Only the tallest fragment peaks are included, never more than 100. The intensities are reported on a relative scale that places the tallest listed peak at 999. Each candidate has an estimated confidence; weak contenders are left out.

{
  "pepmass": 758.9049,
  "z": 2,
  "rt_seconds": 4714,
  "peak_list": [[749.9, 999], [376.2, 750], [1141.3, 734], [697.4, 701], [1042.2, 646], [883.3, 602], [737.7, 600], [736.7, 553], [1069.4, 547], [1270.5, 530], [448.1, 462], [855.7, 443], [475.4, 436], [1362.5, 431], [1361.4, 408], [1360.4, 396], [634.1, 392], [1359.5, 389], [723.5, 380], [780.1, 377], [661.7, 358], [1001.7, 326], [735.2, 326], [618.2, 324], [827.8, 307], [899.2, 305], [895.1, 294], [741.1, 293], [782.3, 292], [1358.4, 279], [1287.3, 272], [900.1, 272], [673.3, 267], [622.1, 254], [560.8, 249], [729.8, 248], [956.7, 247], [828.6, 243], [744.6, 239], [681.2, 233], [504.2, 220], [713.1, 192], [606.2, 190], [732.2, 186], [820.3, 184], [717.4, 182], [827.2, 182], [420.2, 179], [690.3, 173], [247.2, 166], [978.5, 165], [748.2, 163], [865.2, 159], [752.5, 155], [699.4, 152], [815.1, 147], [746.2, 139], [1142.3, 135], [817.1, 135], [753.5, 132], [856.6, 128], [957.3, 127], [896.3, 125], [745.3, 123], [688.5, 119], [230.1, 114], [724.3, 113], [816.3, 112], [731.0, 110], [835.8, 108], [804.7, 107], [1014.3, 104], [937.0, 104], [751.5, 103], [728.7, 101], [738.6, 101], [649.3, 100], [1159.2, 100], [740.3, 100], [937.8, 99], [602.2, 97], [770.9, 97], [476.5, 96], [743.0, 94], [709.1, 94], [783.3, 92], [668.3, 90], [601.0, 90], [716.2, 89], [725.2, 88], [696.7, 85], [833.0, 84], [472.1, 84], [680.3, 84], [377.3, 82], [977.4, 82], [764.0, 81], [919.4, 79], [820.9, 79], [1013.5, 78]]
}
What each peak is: 376.2 [y1], 377.3 [y1 isotope], 420.2 [a1], 448.1 [b1], 475.4 [y2], 476.5 [y2 isotope], 606.2 [a2], 622.1 [y3], 634.1 [b2], 735.2 [b3], 749.9 [precursor-H2O²⁺], 782.3 [y4], 783.3 [y4 isotope], 883.3 [y5], 895.1 [b4], 1042.2 [b5], 1069.4 [y6], 1141.3 [b6], 1142.3 [b6 isotope]
Suggested sequence: [TMT6plex]-W[Dioxidation]WTC[Carbamidomethyl]FVK[TMT6plex] (highly likely, 90%)
Mods: a TMT 6/10/11-plex tag on the N-terminus, dioxidation on W1, carbamidomethylation on C4 and a TMT 6/10/11-plex tag on K7
Formula: C67[13C]8H107N13[15N]2O16S
Calculated monoisotopic mass: 1515.7950 Da
Explained intensity: 32%
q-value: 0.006
Neutral mass: 1515.795 Da

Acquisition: Sample source (organism): Mus musculus. Protein digestion was performed with trypsin. The spectra were recorded with CID fragmentation. Fragments were measured at unit resolution, so match them within 0.5 m/z.